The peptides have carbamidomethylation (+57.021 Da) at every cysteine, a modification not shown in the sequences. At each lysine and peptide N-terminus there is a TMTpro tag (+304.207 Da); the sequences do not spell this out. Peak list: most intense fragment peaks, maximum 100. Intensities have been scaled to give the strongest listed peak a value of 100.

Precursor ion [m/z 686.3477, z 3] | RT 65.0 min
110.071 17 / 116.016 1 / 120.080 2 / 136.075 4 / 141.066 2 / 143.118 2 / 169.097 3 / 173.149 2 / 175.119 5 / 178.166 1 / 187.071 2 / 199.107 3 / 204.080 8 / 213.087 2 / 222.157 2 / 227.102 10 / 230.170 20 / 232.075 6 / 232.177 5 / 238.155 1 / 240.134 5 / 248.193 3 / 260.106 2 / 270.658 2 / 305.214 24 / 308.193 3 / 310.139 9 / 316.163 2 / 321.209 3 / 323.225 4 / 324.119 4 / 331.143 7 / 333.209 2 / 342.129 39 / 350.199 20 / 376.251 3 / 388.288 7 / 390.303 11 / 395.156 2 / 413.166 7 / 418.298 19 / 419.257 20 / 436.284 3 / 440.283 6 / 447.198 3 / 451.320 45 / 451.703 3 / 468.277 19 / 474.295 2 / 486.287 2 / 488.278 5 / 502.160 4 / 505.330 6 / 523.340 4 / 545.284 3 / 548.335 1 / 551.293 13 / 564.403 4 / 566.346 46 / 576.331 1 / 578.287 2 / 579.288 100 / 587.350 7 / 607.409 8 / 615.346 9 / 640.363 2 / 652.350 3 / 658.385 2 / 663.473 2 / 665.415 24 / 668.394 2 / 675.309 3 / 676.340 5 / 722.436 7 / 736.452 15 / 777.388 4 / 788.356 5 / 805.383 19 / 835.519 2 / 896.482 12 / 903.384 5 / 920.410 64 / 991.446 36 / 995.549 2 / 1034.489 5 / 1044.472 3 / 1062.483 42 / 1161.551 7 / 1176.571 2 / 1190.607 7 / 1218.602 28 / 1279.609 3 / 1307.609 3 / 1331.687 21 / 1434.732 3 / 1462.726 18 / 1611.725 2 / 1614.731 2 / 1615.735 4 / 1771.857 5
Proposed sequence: NCPEDAAVCAVDK
Conf.: almost certain, 99%
Could also be: none
Modifications: only the fixed ones
Mass error: -0.1 ppm
Explained intensity: 61%
Bonds covered: 12 of 12
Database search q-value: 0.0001
Species: Mus musculus
Observed mass: 2056.021 Da
Order not fixed by the main ion series: none
What each peak is:
int. DA	187.071
int. PE-28	199.107
int. CA-28	204.080
int. PE	227.102
int. CA	232.075
int. VC	260.106
whole tag	305.214
int. PED-18	324.119
int. AVC	331.143
y3^2	333.209
int. PED	342.129
int. PEDA	413.166
b1	419.257
y1	451.320
int. CPED	502.160
y2-18	548.335
a2	551.293
y2	566.346
b2	579.288
y3	665.415
b3	676.340
y4	736.452
a4	777.388
b4-17	788.356
b4	805.383
y5	896.482
b5-17	903.384
b5	920.410
b6	991.446
y6	995.549
a7	1034.489
b7-18	1044.472
b7	1062.483
b8	1161.551

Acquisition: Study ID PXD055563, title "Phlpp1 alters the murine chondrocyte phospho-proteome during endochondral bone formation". Material from Mus musculus was analysed. The protease here was trypsin. Analysis was carried out on Orbitrap Fusion Lumos.